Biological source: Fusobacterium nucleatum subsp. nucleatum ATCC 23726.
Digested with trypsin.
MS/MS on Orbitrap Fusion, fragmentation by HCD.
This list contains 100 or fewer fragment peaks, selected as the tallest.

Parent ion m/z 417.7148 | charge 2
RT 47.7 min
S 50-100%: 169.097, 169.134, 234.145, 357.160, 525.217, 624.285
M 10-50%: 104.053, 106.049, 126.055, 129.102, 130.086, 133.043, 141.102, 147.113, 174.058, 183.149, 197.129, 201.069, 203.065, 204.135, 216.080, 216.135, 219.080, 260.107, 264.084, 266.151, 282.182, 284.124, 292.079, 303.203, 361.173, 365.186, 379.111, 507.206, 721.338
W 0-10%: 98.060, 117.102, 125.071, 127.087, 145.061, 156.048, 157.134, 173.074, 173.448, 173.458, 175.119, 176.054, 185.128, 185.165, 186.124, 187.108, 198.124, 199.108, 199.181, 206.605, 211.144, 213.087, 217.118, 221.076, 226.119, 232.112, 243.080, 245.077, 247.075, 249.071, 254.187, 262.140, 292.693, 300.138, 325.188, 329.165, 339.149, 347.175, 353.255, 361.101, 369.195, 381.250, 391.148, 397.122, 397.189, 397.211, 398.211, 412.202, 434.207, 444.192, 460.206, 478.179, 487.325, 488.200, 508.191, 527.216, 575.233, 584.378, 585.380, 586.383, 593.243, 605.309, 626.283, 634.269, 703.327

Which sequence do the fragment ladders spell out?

Charge 2+ and m/z 417.7148 put the neutral mass of the precursor at 833.415 Da.

In the y series, reading runs from the C-terminus and begins at water plus a proton (19.018):
y1 147.113: +128.095 = K
y2 234.145: +87.032 = S
y3 365.186: +131.041 = M
y4 525.217: +160.031 = C(+57.02)
y5 624.285: +99.068 = V
y6 721.338: +97.053 = P
From the end of the y ladder to the whole peptide (MH+): 113.08 = L/I

The peptide comes out as LPVC(cam)MSK, calculated mass 833.414 Da. Telling L from I takes more than these masses.

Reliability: 99%
Fragment assignments: imm. M = 104.053; y1-H2O = 129.102; y1-NH3 = 130.086; imm. C(cam) = 133.043; y1 = 147.113; a2 = 183.149; b2 = 211.144; y2-H2O = 216.135; y2-NH3 = 217.118; y2 = 234.145; y3-H2O = 347.175; internal-PVC(cam) = 357.160; internal-C(cam)MS-H2O = 361.101; y6++ = 361.173; y3 = 365.186; internal-C(cam)MS = 379.111; internal-VC(cam)M = 391.148; internal-VC(cam)MS = 478.179; internal-PVC(cam)M = 488.200; y4-H2O = 507.206; y4-NH3 = 508.191; y4 = 525.217; internal-PVC(cam)MS = 575.233; y5 = 624.285; y6-H2O = 703.327; y6 = 721.338